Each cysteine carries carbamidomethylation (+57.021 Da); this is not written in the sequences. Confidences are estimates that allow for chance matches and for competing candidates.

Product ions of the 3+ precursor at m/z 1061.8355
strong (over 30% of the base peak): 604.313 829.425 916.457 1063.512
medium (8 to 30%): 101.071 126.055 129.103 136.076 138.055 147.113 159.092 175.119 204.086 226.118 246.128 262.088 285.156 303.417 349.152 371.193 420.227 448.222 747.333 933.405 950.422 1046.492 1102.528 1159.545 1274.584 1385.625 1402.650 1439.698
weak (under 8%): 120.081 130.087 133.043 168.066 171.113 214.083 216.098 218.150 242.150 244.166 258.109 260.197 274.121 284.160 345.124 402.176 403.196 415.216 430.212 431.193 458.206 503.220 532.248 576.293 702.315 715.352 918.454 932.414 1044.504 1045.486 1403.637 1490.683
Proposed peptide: QGYVTNTGEISGSITCLQN(deam)GWSPQPSCIK [firm]
Mods: deamidation on N19; Elemental formula: C135H211N37O48S2; Calculated monoisotopic mass: 3182.4649 Da; Mass error: +6.2 ppm; Backbone bonds with an ion: 14 of 28; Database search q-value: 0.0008
Ions assigned: [(147.113, "y(1)"), (260.197, "y(2)"), (420.227, "y(3)"), (604.313, "y(5)"), (829.425, "y(7)"), (415.216, "y(7)++"), (916.457, "y(8)"), (1102.528, "y(9)"), (1159.545, "y(10)"), (1274.584, "y(11)"), (1402.650, "y(12)"), (349.152, "b(3)"), (448.222, "b(4)"), (950.422, "b(9)"), (1063.512, "b(10)"), (129.103, "y(1)-H2O"), (130.087, "y(1)-NH3"), (715.352, "y(6)-NH3"), (1385.625, "y(12)-NH3"), (430.212, "b(4)-H2O"), (431.193, "b(4)-NH3"), (747.333, "b(7)-NH3"), (932.414, "b(9)-H2O"), (933.405, "b(9)-NH3"), (1045.486, "b(10)-H2O"), (101.071, "a(1)"), (216.098, "internal-TN"), (226.118, "internal-PQ"), (242.150, "internal-LQ"), (246.128, "internal-CL-CO"), (262.088, "internal-TC"), (274.121, "internal-CL"), (345.124, "internal-PSC"), (458.206, "internal-PSCI"), (133.043, "immonium C(cam)"), (136.076, "immonium Y"), (159.092, "immonium W"), (1046.492, "b(10)-H2O iso1")]

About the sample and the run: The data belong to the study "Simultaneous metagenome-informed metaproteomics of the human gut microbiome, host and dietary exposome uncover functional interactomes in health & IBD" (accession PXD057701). Species in the dataset: Homo sapiens and Mus musculus. Protease: trypsin. Fragmented by HCD.